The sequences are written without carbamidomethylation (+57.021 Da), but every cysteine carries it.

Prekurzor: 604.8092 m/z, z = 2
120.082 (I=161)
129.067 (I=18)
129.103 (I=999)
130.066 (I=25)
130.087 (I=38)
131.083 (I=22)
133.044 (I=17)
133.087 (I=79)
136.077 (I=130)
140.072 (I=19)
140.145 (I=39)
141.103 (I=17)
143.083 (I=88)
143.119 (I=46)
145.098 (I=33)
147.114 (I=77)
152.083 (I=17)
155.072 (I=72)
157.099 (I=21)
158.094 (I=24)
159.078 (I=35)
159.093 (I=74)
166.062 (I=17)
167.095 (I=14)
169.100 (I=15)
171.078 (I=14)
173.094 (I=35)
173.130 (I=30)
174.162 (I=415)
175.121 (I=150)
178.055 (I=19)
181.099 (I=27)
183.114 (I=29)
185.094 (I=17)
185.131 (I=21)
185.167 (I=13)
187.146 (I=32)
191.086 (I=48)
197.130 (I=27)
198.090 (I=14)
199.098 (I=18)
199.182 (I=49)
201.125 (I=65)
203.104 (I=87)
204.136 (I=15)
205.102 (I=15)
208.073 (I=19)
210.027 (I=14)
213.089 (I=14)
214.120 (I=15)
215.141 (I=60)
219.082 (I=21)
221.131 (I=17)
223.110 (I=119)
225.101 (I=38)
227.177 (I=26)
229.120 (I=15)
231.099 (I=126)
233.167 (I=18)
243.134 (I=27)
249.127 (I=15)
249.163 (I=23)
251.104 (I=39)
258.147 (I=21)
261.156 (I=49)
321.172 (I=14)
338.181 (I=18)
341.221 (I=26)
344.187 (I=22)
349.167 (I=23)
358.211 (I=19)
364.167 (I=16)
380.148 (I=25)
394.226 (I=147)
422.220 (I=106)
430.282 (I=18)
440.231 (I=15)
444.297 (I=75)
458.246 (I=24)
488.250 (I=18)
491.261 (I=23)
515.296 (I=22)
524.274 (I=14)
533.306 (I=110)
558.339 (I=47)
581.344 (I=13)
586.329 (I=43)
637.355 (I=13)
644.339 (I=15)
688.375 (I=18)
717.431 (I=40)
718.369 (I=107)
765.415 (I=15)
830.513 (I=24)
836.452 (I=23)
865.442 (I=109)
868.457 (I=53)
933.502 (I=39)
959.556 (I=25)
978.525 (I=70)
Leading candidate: TELFCQALAR (confidence 99%)
Elemental formula: C52H85N15O16S; Calculated mass: 1207.6019 Da; Precursor mass error: +1.6 ppm; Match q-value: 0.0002; Taxon: Homo sapiens; Measured neutral mass: 1207.604 Da; Residues the ladder does not order: T1-E2, A7-A9
What each peak is: [(120.082, "Imm-F"), (133.044, "Imm-C(cam)"), (158.094, "y1-NH3"), (175.121, "y1"), (203.104, "a2"), (213.089, "b2-H2O"), (231.099, "b2"), (344.187, "b3"), (430.282, "y4"), (558.339, "y5"), (718.369, "y6"), (865.442, "y7"), (978.525, "y8")]

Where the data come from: Organism: Homo sapiens. Experimental condition: strain: Jurkat clone E6-1; material: cells; medium: RPMI-1640 with 10% FBS. Protein cleavage by trypsin. MS/MS acquired on Q Exactive. Peaks come from MaxQuant's processed lists, in which most multiply charged fragments are given as 1+.